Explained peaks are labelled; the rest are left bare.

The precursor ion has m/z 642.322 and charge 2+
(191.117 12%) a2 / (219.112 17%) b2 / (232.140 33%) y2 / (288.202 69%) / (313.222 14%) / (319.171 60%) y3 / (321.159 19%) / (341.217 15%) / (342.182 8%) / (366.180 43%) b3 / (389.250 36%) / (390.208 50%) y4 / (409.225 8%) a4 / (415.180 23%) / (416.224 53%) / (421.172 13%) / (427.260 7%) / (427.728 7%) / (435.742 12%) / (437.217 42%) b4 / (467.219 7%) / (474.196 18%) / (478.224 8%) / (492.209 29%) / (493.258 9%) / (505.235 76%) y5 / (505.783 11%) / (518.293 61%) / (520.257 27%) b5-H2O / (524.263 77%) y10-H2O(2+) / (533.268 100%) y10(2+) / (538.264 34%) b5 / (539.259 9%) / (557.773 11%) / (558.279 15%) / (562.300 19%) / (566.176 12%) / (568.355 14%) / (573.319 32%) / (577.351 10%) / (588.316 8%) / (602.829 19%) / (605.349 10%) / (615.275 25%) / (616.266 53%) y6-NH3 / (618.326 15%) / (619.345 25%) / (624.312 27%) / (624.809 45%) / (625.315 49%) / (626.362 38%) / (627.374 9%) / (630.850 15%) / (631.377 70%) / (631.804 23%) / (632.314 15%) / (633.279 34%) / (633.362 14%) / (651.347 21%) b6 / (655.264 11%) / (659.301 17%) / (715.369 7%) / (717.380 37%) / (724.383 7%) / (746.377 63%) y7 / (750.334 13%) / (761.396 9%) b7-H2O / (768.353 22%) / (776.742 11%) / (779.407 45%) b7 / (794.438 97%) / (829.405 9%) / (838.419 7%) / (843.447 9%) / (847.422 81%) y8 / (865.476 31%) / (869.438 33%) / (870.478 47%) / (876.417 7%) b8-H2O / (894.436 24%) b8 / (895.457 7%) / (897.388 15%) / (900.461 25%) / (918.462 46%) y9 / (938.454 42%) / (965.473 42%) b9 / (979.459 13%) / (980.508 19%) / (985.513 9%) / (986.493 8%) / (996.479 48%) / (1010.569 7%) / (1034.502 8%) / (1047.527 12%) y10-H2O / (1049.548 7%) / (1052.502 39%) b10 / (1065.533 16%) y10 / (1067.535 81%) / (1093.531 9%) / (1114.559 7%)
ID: AFFATLQDASGR [0.99]
Mods: none
Elemental formula: C57H86N16O18
Monoisotopic mass: 1282.6306 Da
Explained intensity: 39%
Bonds covered: 9 of 11
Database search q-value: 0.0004
Measured neutral mass: 1282.629 Da
Residues whose order the peaks leave open: A1-F2, G11-R12

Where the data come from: The protease here was trypsin. MS instrument: LTQ Orbitrap Velos | fragmentation: CID.